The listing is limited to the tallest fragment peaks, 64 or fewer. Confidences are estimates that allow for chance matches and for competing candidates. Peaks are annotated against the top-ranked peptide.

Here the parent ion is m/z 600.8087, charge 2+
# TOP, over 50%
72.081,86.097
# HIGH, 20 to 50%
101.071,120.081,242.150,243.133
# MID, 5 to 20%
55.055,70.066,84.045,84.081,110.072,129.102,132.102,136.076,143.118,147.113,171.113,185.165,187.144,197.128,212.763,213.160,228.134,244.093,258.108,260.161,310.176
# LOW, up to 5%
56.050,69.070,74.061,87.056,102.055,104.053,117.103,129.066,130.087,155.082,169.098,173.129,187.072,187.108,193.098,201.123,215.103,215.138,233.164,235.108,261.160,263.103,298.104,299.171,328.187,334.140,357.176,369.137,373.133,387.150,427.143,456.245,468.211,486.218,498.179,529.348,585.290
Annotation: {"132.102": "y1 +L", "260.161": "y2 +Q", "213.160": "b2 +VL", "328.187": "b3 +D", "456.245": "b4 +Q", "585.290": "b5 +E", "242.150": "y2-H2O", "243.133": "y2-NH3", "310.176": "b3-H2O", "185.165": "a2", "143.118": "int AV-CO", "171.113": "int AV", "187.072": "int EG", "228.134": "int VQ", "244.093": "int DQ", "258.108": "int QE", "299.171": "int AVQ", "357.176": "int LDQ", "373.133": "int DQE", "387.150": "int EGEA", "486.218": "int LDQE", "72.081": "imm. V", "84.045": "imm. E-H2O", "86.097": "imm. L/I", "101.071": "imm. Q", "102.055": "imm. E"}
Peptide call: VLDQEGEAVQL
Match confidence: secure, 99%
PTMs: none
Error: -0.4 ppm
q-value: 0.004
Species: Fructobacillus tropaeoli
Termini: one end was not made by the enzyme

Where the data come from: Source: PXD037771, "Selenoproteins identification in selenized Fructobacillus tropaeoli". Biological source: Fructobacillus tropaeoli. The sample: strain: CRL 2034; material: cell-free extract; medium: MRSf; time: 24 h growth; extract: size-exclusion chromatography selenium peak fraction, trypsin digest. The protein sample was treated with trypsin for digestion. Mass spectrometer Q Exactive HF, fragmentation HCD.